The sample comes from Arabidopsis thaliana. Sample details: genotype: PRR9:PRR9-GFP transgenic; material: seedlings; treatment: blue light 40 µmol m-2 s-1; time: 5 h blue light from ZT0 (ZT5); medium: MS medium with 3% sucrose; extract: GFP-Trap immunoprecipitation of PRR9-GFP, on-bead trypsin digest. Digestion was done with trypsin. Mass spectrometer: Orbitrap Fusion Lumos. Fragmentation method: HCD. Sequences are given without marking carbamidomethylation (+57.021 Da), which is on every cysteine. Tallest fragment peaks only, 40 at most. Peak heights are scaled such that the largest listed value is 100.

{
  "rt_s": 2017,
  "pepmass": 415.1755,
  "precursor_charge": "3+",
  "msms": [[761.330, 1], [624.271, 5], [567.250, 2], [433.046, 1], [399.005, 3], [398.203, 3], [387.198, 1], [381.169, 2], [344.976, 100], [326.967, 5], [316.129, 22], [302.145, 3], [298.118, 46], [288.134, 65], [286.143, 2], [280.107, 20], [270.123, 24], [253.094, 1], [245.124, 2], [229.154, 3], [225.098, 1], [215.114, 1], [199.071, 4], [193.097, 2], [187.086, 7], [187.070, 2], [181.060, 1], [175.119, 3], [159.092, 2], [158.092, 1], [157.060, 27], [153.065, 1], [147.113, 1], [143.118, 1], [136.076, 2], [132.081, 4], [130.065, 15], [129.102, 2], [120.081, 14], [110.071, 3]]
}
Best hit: FGYDHGGGYDR - 90%
Mods: none
Molecular formula: C55H70N16O18
Calculated monoisotopic mass: 1242.5054 Da
Cleavages seen: 4 of 10
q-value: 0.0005
Measured neutral mass: 1242.505 Da
Order not shown by the fragments: F1-D4, G7-D10
Ion assignments:
120.08	immonium F
187.09	b2-H2O
624.27	y6
175.12	y1
110.07	immonium H
381.17	y7 2+
136.08	immonium Y
567.25	y5
761.33	y7
158.09	y1-NH3